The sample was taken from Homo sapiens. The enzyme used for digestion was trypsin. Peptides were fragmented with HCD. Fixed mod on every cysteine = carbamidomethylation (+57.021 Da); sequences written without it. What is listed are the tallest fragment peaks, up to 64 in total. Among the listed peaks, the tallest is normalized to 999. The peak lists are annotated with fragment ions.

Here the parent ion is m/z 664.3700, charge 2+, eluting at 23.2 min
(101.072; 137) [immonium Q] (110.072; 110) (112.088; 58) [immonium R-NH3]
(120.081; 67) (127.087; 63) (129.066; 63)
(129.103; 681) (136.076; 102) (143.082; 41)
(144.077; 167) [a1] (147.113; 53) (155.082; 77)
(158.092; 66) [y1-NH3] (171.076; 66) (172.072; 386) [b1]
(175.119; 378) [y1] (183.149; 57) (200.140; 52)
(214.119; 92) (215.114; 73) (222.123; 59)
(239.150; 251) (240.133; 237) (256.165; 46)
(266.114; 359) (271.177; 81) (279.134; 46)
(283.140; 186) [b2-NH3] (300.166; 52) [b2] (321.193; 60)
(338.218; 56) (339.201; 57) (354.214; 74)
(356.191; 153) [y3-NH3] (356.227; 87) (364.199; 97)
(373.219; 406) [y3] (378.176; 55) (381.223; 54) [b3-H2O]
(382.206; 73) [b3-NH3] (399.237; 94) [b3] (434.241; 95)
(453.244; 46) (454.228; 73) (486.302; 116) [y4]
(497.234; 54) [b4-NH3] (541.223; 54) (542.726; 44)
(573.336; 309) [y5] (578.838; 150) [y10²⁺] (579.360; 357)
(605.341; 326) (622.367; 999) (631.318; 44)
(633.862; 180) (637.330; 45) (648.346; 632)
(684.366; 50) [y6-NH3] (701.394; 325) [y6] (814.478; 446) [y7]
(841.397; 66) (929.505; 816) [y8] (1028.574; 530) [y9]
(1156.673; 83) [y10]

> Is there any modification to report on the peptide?
Yes, as follows: carbamylation on the N-terminus.

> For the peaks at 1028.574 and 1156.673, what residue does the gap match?
It works out to 128.099, which fits lysine (K) (residue mass 128.095).

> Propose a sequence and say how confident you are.
[+43.0058]-QKVDLQSLPTR, 99%

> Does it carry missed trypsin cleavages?
The number of missed sites is 1: after K2.